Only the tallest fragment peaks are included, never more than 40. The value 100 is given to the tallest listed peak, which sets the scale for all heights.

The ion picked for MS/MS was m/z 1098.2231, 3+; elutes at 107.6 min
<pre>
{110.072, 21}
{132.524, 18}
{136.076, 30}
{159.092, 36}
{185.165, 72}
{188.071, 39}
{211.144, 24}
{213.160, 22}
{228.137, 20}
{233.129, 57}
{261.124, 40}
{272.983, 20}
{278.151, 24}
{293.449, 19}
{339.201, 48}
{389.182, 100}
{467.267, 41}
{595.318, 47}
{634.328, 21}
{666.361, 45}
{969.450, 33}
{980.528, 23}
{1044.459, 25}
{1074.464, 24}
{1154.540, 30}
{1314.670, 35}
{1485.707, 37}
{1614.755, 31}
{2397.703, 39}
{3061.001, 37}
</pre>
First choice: (+26)-LAQQQASAAAAAAAATAAATAATTTSAGVSHQNPSK - tentative, 40%
Peaks accounted for: 1485.707 y15; 211.144 b2; 339.201 b3; 467.267 b4; 595.318 b5; 666.361 b6; 278.151 y5-H2O^2+; 110.072 imm(H)

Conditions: The protein sample was treated with trypsin for digestion. The fragments were produced by HCD.